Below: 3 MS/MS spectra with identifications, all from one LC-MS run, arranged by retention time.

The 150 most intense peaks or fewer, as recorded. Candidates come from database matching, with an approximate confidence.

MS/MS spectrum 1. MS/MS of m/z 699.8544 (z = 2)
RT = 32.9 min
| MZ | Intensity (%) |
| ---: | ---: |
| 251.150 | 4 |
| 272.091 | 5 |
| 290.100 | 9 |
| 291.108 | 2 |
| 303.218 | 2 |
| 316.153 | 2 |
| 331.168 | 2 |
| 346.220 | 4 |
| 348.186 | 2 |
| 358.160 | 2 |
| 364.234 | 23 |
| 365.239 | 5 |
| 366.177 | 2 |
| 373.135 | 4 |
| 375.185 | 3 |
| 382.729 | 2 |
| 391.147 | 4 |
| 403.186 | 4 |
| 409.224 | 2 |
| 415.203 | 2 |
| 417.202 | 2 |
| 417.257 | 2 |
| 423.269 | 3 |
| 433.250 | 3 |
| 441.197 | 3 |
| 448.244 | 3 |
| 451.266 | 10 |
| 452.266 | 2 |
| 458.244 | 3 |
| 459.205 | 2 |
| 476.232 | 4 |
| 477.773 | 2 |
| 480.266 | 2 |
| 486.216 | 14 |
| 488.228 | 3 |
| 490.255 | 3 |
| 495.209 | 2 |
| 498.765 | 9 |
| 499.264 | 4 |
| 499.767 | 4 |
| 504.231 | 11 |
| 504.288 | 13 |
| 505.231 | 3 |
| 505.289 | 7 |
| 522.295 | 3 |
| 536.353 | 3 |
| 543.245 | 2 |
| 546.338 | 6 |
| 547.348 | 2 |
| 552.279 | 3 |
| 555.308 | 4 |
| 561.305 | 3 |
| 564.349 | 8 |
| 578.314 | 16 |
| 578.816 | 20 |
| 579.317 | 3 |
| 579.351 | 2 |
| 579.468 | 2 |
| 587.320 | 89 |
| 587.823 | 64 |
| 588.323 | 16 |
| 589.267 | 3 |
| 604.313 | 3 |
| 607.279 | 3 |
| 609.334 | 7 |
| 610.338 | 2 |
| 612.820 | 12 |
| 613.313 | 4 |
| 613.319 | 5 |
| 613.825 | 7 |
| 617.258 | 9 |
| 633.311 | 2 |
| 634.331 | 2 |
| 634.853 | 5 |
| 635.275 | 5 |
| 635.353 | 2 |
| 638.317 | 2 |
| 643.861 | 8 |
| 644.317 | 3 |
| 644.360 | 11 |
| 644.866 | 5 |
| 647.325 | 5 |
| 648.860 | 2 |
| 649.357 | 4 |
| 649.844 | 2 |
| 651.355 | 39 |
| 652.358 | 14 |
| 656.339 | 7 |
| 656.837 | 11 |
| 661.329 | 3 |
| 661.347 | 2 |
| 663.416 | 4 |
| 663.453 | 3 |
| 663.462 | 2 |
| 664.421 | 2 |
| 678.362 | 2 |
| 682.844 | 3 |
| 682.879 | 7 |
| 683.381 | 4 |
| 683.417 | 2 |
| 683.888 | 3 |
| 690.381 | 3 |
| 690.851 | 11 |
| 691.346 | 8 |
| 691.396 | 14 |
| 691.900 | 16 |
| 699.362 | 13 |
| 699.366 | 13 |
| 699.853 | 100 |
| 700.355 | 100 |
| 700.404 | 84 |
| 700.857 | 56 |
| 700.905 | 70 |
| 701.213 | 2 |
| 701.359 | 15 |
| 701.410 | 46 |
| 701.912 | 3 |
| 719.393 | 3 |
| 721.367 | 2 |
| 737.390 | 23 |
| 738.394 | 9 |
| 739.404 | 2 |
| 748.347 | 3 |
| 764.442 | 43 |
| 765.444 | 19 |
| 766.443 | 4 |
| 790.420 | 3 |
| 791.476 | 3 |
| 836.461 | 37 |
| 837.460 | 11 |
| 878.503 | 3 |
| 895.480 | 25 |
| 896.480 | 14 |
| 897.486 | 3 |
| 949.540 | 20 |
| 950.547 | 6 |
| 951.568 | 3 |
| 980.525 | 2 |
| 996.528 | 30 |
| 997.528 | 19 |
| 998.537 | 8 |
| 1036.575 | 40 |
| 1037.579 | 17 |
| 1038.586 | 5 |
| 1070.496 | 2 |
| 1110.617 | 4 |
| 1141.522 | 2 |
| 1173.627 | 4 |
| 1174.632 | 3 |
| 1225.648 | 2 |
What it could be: {"SSDLTMLFSNKR": "99%"}
Error: -2.2 ppm; Neutral mass: 1397.694 Da
Fragment assignments:
ion	m/z
precursor²⁺+i	700.36
precursor²⁺	699.85
precursor²⁺+2i	700.86
y6	764.44
y5	651.36
y8	996.53
y7	895.48
y8+i	997.53
y6+i	765.44
precursor²⁺+3i	701.36
y5+i	652.36
y7+i	896.48
b5-H2O	486.22
y4	504.29
y10²⁺	612.82
y11²⁺+i	656.84
precursor-H2O²⁺	690.85
b5	504.23
b6-H2O	617.26
b3	290.10
y8²⁺	498.77
y8+2i	998.54
y11²⁺	656.34
y4+i	505.29
b6	635.28
y10²⁺+i	613.32
b3-H2O	272.09
y11-H2O²⁺	647.33
a5	476.23
y9²⁺	555.31
y6+2i	766.44
b4	403.19
y8²⁺+i	499.26
y8²⁺+2i	499.77
y7+2i	897.49
y7²⁺	448.24
b7	748.35
y10-NH3²⁺	604.31
a4	375.19
y8-NH3²⁺	490.26
b5+i	505.23
a6	607.28
y6²⁺	382.73
y2	303.22
y5-NH3	634.33
internal-SDL	316.15
y3	417.26

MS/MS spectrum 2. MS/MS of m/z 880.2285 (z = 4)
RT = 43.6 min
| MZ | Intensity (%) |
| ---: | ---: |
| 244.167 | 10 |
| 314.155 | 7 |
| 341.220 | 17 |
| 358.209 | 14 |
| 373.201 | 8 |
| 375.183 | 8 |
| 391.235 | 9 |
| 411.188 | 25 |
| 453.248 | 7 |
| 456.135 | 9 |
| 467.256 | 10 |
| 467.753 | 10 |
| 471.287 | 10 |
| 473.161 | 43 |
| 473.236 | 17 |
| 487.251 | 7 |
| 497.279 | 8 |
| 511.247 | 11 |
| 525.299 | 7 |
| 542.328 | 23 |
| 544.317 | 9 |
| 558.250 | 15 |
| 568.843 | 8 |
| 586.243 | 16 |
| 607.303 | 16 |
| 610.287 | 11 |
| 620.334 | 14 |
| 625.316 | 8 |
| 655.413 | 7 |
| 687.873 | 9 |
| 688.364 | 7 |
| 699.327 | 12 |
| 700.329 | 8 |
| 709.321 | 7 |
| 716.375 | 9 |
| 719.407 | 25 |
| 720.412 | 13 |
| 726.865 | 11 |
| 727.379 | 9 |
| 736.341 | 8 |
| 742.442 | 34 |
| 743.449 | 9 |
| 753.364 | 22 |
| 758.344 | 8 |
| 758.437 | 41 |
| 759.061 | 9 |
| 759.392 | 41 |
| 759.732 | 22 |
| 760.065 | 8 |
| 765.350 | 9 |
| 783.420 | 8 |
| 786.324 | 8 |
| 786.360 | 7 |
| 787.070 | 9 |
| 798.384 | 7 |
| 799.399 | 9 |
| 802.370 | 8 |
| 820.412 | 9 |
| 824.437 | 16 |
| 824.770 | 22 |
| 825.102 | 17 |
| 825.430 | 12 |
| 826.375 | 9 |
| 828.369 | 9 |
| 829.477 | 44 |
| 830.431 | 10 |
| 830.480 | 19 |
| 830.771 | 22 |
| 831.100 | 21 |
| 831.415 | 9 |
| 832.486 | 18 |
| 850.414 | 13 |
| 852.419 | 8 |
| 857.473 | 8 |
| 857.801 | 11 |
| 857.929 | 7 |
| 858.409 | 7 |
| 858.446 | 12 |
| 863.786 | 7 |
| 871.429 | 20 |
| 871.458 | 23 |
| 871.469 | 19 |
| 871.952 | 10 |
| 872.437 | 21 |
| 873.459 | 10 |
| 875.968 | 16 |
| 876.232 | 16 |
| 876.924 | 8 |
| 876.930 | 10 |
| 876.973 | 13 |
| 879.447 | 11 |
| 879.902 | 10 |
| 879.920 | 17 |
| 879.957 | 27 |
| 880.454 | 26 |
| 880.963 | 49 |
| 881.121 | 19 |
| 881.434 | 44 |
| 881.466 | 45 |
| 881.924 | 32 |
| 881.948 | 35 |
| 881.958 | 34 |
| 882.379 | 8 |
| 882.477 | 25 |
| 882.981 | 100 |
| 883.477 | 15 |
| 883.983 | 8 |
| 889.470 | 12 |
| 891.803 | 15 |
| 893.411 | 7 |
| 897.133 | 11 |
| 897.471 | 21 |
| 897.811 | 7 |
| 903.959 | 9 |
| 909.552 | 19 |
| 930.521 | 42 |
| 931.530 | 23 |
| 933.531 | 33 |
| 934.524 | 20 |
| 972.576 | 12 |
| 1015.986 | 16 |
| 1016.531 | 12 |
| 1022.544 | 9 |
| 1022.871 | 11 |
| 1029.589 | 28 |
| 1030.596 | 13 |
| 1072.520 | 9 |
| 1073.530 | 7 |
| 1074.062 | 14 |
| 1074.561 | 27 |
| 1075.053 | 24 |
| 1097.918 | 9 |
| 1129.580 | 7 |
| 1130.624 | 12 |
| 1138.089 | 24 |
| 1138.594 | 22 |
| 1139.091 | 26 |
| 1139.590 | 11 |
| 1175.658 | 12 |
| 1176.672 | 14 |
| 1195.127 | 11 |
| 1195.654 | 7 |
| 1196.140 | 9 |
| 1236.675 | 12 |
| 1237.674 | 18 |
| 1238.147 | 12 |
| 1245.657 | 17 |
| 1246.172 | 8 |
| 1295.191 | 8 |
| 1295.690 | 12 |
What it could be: {"INLIGDDKGGLYLFDRDIQQLTVTSSIAINPK": "90%"}
Error: +0.6 ppm; Neutral mass: 3516.885 Da
Fragment assignments:
ion	m/z
y8	829.48
y9	930.52
y7	742.44
y17-H2O²⁺	933.53
y10	1029.59
b19²⁺+i	1074.56
b20²⁺+2i	1139.09
b20²⁺	1138.09
y9+i	931.53
y5	542.33
b22³⁺+i	830.77
b20²⁺+i	1138.59
b22³⁺+2i	831.10
b24³⁺+i	897.47
y8+i	830.48
b3	341.22
precursor-NH3⁴⁺	875.97
y3	358.21
b19²⁺	1074.06
y10+i	1030.60
b28³⁺	1016.53
y11	1130.62
b24³⁺	897.13
b20²⁺+3i	1139.59
b22³⁺	830.43
y2	244.17
y4	471.29
b19³⁺	716.38
y7+i	743.45
b20³⁺	759.06
internal-VTSS	375.18
y6	655.41
y5-NH3	525.30
b24³⁺+2i	897.81
b20-NH3²⁺	1129.58

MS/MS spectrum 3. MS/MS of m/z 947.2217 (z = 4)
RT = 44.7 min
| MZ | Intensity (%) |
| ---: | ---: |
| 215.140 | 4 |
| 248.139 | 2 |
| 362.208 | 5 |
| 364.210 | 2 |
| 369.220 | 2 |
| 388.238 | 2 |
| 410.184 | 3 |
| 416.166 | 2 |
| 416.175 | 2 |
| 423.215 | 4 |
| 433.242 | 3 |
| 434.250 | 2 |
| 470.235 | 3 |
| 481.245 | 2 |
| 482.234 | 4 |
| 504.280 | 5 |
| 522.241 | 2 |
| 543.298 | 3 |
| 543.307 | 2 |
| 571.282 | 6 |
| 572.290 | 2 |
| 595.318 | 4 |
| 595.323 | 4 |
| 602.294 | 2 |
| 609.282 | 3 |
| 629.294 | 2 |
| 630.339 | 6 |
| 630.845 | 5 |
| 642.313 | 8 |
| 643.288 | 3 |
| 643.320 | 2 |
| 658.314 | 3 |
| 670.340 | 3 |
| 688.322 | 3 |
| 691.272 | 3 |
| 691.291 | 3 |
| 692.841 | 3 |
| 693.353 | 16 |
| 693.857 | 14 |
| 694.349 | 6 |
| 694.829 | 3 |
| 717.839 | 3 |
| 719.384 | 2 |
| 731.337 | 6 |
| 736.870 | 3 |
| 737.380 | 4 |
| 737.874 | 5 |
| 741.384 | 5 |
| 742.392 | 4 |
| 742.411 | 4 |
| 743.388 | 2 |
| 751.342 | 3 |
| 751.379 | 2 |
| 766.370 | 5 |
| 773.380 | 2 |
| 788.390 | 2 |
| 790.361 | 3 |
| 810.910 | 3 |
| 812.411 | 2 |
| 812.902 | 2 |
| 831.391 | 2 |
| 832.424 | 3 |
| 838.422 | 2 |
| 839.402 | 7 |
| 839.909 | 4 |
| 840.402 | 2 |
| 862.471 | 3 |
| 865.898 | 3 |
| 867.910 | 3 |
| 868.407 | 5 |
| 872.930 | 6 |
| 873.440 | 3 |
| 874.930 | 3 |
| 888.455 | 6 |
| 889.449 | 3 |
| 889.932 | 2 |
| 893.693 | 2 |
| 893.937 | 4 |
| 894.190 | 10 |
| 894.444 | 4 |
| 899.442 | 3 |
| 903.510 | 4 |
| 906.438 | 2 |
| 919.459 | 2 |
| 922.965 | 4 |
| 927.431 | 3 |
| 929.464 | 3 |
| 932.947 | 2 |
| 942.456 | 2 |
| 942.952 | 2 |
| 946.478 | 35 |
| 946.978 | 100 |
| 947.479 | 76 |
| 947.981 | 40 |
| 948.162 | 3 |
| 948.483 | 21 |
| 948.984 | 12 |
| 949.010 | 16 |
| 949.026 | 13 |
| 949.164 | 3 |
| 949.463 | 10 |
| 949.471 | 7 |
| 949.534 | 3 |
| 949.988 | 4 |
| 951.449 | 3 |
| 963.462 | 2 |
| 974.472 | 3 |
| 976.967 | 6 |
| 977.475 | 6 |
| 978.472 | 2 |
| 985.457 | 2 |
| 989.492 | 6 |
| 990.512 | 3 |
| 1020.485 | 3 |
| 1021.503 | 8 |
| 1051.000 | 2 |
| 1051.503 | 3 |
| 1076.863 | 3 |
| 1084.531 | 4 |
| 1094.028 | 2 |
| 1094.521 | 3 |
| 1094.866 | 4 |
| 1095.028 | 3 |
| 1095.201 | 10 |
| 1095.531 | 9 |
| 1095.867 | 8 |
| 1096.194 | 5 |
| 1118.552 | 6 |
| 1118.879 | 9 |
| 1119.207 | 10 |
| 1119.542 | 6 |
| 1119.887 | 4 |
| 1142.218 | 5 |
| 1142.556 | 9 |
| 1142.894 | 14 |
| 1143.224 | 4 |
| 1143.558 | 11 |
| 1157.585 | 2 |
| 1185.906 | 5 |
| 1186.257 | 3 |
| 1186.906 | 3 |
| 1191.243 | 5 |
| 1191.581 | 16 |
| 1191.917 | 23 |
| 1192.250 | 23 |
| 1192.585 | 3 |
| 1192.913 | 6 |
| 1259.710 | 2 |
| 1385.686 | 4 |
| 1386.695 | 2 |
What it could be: {"TIFAAGNDDLRPVMSGVFFQFSPEGLTFVATDAHK": "90%"}
Error: +0.5 ppm; Neutral mass: 3784.858 Da
Fragment assignments:
ion	m/z
y33³⁺+2i	1191.92
y33³⁺+3i	1192.25
y13²⁺	693.35
y33³⁺+i	1191.58
y13²⁺+i	693.86
y32³⁺+2i	1142.89
y31³⁺+2i	1119.21
y32³⁺+i	1142.56
y31³⁺+i	1118.88
y18²⁺	1021.50
y6	642.31
y8	888.46
b17²⁺	872.93
y31³⁺	1118.55
y9	989.49
y31³⁺+3i	1119.54
y5	571.28
b5	504.28
y33³⁺	1191.24
b3	362.21
y7	741.38
y32³⁺	1142.22
b2	215.14
y13	1385.69
y7+i	742.39
y32³⁺+3i	1143.22
y14²⁺	736.87
b7-NH3	658.31
b4	433.24
b8	790.36
b6-H2O	543.30
y4	470.24
y5+i	572.29
y6+i	643.32
b21²⁺	1157.59
b14²⁺	751.38
y13+i	1386.70

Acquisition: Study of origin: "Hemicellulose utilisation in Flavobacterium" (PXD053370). The sample analysed here came from Flavobacterium sp. F52. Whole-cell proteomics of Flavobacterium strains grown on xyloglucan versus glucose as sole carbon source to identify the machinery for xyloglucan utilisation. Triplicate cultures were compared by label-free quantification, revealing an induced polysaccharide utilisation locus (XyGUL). Conditions of this sample: material: whole cells; medium: minimal A medium with glucose. Cleaved with trypsin. Analysis was carried out on Orbitrap Fusion.